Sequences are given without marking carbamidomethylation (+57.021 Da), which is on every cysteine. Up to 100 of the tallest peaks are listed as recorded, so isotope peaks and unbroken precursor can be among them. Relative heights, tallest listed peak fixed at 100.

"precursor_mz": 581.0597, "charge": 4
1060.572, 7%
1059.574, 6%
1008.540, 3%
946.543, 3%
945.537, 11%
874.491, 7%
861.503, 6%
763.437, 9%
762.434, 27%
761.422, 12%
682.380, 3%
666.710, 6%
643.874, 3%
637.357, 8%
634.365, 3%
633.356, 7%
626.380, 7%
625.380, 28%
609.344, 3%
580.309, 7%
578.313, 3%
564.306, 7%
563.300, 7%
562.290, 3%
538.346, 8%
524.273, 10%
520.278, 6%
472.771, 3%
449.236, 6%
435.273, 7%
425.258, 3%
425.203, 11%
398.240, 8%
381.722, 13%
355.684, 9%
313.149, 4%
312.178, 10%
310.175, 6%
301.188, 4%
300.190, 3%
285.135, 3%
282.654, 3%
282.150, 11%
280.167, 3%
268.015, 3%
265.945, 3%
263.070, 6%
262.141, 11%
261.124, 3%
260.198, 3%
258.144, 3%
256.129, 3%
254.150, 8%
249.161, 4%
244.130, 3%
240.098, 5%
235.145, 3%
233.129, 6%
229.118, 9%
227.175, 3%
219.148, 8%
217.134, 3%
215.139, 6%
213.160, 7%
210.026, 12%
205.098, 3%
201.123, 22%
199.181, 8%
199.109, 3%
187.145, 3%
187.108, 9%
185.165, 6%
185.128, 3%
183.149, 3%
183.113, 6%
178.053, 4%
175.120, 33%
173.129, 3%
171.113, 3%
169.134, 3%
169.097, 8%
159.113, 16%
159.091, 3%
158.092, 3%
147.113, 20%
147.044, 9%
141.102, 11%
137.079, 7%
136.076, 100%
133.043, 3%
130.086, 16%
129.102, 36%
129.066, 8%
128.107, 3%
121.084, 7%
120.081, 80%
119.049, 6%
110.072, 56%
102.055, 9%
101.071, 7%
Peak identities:
- y_1, 175.120
- y_2, 312.178
- y_3, 425.258
- y_4, 538.346
- y_5, 625.380
- y_6, 762.434
- y_6++, 381.722
- y_7, 861.503
- y_8, 1008.540
- y_9++, 562.290
- y_14+++, 578.313
- b_2, 261.124
- y_1-NH3, 158.092
- y_9-CH4SO, 1059.574
- a_2, 233.129
- PA-CO internal, 141.102
- PA internal, 169.097
- GI internal, 171.113
- SL-CO internal, 173.129
- SL-H2O internal, 183.113
- VL-CO internal, 185.165
- LL-CO internal, 199.181
- SL internal, 201.123
- VL internal, 213.160
- LL internal, 227.175
- LD internal, 229.118
- PAS internal, 256.129
- SGI internal, 258.144
- DM(+15.99) internal, 263.070
- HF internal, 285.135
- PASG internal, 313.149
- H immonium, 110.072
- F immonium, 120.081
- Y immonium, 136.076
- F immonium isotope, 121.084
- Y immonium isotope, 137.079
- y_5 isotope, 626.380
- y_6 isotope, 763.437
- y_9-CH4SO isotope, 1060.572
Top candidate: YPASGIHFVLLDM(+15.99)VHSLLHR (prob. 0.99)
PTMs: oxidation on M13
Calculated mass: 2320.2150 Da
Precursor error: -2.3 ppm
Bonds covered: 11 of 19
Source protein: Cancer/testis antigen 47A (CT47A1, Q5JQC4)
Protein's organism: Homo sapiens
Measured neutral mass: 2320.210 Da
Residues the ladder does not order: Y1-P2, A3-I6, H7-L11

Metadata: This sample is of Homo sapiens origin. Enzyme: trypsin. Ion dissociation was performed by HCD.